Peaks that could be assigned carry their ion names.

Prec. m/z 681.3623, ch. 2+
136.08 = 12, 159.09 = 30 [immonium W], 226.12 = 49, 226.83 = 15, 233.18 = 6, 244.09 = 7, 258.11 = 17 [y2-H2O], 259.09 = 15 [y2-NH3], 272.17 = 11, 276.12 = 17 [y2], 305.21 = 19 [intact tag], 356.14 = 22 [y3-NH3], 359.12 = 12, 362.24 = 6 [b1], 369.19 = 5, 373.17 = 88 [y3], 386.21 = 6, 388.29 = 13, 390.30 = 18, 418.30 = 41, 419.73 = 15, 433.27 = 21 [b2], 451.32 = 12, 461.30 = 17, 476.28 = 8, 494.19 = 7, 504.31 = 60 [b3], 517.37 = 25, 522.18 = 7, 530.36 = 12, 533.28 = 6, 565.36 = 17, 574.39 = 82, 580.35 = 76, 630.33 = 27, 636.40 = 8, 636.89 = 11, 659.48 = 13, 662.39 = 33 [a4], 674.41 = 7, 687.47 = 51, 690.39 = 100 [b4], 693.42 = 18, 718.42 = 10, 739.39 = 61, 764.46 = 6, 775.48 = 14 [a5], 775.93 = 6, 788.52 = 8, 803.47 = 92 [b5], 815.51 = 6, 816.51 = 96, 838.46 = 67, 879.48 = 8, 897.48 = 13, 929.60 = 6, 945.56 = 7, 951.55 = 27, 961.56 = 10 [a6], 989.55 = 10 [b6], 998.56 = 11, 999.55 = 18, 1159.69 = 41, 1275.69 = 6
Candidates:
#1 (+304.21)-GAAWLWPQE: 0.99
Calculated mass: 1360.7100 Da
Error: +0.0 ppm
Bond coverage: 7 of 8
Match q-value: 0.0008
Another precursor seems to contribute: (+304.21)-IVGLEIGADDYIPK(+304.21)PFNPR (4+), giving y2 272.17, y3 386.21, b2 517.37, b3 574.39, y5 630.33, b4 687.47, b5 816.51, b6 929.60, y7 1159.69

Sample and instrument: The sample was digested using trypsin. The instrument in this experiment was Orbitrap Fusion Lumos.